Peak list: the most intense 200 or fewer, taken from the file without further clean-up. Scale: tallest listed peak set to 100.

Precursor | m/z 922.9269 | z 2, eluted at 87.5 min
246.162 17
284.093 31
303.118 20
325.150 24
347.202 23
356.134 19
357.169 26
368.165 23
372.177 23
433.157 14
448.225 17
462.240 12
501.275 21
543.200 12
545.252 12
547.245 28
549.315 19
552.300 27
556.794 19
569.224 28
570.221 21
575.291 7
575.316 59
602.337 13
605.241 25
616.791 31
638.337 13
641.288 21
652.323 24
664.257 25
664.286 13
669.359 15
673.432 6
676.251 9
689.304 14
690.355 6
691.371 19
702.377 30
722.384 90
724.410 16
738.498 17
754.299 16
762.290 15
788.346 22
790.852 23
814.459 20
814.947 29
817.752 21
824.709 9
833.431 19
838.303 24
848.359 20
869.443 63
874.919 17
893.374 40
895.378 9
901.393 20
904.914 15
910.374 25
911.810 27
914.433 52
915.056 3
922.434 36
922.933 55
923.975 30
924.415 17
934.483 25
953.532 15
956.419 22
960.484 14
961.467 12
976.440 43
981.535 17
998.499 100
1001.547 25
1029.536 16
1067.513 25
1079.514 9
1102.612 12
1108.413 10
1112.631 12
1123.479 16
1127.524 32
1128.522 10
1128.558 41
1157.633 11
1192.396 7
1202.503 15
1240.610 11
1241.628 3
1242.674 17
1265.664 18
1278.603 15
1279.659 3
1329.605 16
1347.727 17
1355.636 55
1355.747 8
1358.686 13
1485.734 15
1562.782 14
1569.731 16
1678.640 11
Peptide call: TASTEDIEEFFLDTAR [99%]
Chemical formula: C80H121N19O31
Theoretical neutral mass: 1843.8476 Da
Order not fixed by the main ion series: T1-E5, L12-D13, T14-R16
Peak assignments: 347.20 [y3] | 372.18 [int. IEE] | 433.16 [int. STED] | 575.32 [y5] | 605.24 [b6] | 722.38 [y6] | 869.44 [y7] | 914.43 [prec-NH3++] | 922.93 [prec++] | 998.50 [y8] | 1123.48 [b10] | 1127.52 [y9] | 1128.52 [y9 13C] | 1240.61 [y10] | 1355.64 [y11]

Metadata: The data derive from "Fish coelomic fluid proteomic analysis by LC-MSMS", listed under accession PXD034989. Digestion of the proteins employed trypsin. Analysis was carried out on timsTOF Pro.